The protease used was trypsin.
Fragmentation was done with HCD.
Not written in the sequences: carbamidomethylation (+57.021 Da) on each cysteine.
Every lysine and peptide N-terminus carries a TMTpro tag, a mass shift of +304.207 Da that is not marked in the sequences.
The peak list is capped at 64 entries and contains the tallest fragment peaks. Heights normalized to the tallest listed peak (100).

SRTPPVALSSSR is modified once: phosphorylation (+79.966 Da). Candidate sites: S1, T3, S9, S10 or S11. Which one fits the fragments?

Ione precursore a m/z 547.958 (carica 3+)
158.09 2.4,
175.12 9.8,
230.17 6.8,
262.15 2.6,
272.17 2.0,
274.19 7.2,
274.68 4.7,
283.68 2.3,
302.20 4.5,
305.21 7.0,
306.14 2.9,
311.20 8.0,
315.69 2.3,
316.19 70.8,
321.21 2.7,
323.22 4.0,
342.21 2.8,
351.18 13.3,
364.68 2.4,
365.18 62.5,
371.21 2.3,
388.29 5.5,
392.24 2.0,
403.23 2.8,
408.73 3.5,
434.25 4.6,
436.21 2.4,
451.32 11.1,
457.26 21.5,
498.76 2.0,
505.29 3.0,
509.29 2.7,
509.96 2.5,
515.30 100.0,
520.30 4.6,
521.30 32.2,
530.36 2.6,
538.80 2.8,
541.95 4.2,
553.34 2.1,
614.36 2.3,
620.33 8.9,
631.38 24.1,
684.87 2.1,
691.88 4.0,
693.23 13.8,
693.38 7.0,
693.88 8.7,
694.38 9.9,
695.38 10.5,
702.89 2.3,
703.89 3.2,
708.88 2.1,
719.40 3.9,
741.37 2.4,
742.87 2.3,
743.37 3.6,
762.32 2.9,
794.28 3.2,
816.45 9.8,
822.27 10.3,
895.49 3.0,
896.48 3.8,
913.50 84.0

The assignment to T3 agrees with b2^2 at 274.68 and b1 at 392.24, while the assignment to S1 does not. On the basis of b3^2 at 365.18, y9^2 at 457.26 and y9 at 913.50, the site that fits is T3, not S9. Compatible with b3^2 at 365.18, y9^2 at 457.26 and y9 at 913.50: T3. Not compatible: S10. Localized to T3: SRT[+79.9663]PPVALSSSR.

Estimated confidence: almost certain
Identified fragments:
| m/z | ion |
|---|---|
| 158.09 | y1-17 |
| 175.12 | y1 |
| 262.15 | y2 |
| 274.68 | b2^2 |
| 305.21 | cleaved tag |
| 316.19 | b3-98^2 |
| 365.18 | b3^2 |
| 392.24 | b1 |
| 408.73 | y8^2 |
| 436.21 | y4 |
| 457.26 | y9^2 |
| 515.30 | parent-98^3 |
| 541.95 | parent-18^3 |
| 620.33 | y6 |
| 631.38 | b3-98 |
| 719.40 | y7 |
| 816.45 | y8 |
| 895.49 | y9-18 |
| 896.48 | y9-17 |
| 913.50 | y9 |